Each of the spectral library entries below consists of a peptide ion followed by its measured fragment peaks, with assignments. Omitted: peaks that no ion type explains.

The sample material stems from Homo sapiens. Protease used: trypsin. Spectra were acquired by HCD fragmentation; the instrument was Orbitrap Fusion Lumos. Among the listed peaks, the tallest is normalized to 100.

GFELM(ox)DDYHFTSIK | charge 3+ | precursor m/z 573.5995
  110.07 [19%] (imm(H))
  120.08 [100%] (imm(F))
  129.10 [33%] (y1-H2O)
  130.09 [21%] (y1-NH3)
  136.08 [33%] (imm(Y))
  147.11 [28%] (y1)
  173.13 [10%] (internal-SI-CO)
  177.10 [95%] (a2)
  201.12 [15%] (internal-SI)
  205.10 [28%] (b2)
  215.14 [18%] (internal-EL-CO)
  243.14 [8%] (internal-EL)
  260.20 [7%] (y2)
  334.14 [6%] (b3)
  347.23 [6%] (y3)
  448.28 [6%] (y4)
  563.27 [8%] (y9++)
  595.35 [11%] (y5)
  604.78 [6%] (y10-CH4SO++)
  636.78 [12%] (y10++)
  661.32 [6%] (y11-CH4SO++)
  693.33 [6%] (y11++)
  732.42 [9%] (y6)
  895.46 [6%] (y7)
  1010.48 [8%] (y8)
  1125.52 [10%] (y9)
ID confidence: 0.99

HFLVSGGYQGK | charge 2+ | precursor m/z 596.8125
  110.07 [43%] (imm(H))
  120.08 [27%] (imm(F))
  129.10 [81%] (y1-H2O)
  130.09 [20%] (y1-NH3)
  136.08 [35%] (imm(Y))
  147.11 [52%] (y1)
  186.12 [19%] (y2-H2O)
  187.11 [7%] (y2-NH3)
  204.14 [100%] (y2)
  257.14 [12%] (a2)
  285.14 [12%] (b2)
  380.21 [7%] (b3-H2O)
  696.34 [8%] (y7)
  795.40 [7%] (y8)
  908.49 [9%] (y9)
ID confidence: 0.99

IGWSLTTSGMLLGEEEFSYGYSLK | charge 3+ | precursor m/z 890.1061
  120.08 [71%] (imm(F))
  129.10 [25%] (y1-H2O)
  130.09 [18%] (y1-NH3)
  136.08 [51%] (imm(Y))
  147.11 [36%] (y1)
  159.08 [18%] (internal-GE-CO)
  159.09 [38%] (imm(W))
  171.11 [15%] (b2)
  187.07 [41%] (internal-GE)
  241.08 [23%] (internal-EE-H2O)
  259.09 [30%] (internal-EE)
  260.20 [17%] (y2)
  308.13 [13%] (internal-SYG)
  316.11 [19%] (internal-GEE)
  347.23 [58%] (y3)
  426.22 [13%] (b4-H2O)
  510.30 [26%] (y4)
  567.32 [86%] (y5)
  730.38 [53%] (y6)
  817.41 [100%] (y7)
  885.44 [15%] (b9-H2O)
  903.45 [20%] (b9)
  964.48 [90%] (y8)
  1016.49 [22%] (b10-H2O)
  1034.50 [35%] (b10)
  1075.52 [12%] (y9-H2O)
  1093.53 [54%] (y9)
  1129.57 [16%] (b11-H2O)
  1147.58 [26%] (b11)
  1204.56 [14%] (y10-H2O)
  1222.57 [38%] (y10)
  1351.60 [16%] (y11)
  1390.63 [16%] (y12-H2O)
  1408.62 [65%] (y12)
  1521.71 [15%] (y13)
ID confidence: 0.99